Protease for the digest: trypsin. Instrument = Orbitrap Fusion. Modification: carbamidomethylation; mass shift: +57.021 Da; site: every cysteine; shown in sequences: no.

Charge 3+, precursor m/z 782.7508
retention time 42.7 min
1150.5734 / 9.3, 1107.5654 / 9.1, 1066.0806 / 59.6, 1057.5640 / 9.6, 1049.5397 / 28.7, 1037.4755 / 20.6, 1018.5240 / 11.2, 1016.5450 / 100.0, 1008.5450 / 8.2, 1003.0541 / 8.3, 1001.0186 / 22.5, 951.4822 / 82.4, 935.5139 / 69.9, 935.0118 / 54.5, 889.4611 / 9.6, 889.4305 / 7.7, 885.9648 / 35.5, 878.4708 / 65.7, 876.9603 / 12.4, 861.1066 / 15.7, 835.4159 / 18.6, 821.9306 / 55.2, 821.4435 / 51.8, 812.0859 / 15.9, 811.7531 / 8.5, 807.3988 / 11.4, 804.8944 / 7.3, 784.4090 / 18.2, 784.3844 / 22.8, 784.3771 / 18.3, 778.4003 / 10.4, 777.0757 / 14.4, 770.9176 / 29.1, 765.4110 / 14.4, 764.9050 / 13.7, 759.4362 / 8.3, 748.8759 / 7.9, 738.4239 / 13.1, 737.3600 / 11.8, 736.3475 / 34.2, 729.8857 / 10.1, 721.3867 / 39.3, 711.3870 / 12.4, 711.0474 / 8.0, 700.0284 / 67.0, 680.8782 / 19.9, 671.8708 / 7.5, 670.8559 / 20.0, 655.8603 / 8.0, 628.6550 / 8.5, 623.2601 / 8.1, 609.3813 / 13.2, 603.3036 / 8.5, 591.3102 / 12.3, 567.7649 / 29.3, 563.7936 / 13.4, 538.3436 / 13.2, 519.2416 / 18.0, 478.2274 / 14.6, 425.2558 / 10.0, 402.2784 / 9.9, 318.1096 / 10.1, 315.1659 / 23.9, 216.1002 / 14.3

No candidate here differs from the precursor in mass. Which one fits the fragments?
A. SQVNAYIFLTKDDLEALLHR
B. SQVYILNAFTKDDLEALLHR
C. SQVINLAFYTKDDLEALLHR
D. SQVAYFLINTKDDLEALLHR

Candidate B, SQVYILNAFTKDDLEALLHR.

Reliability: 0.99
Assignments: 1016.5450 is y(17)^2+; 935.5139 is y(16)^2+ isotope; 878.4708 is y(15)^2+; 1066.0806 is y(18)^2+; 821.9306 is y(14)^2+; 935.0118 is y(16)^2+; 315.1659 is b(3); 478.2274 is b(4); 765.4110 is y(13)^2+ isotope; 777.0757 is precursor-NH3^3+; 216.1002 is b(2); 764.9050 is y(13)^2+; 538.3436 is y(4); 609.3813 is y(5); 738.4239 is y(6); 591.3102 is b(5); 1018.5240 is b(9)-H2O; 425.2558 is y(3); 1057.5640 is y(18)-NH3^2+; 655.8603 is y(11)^2+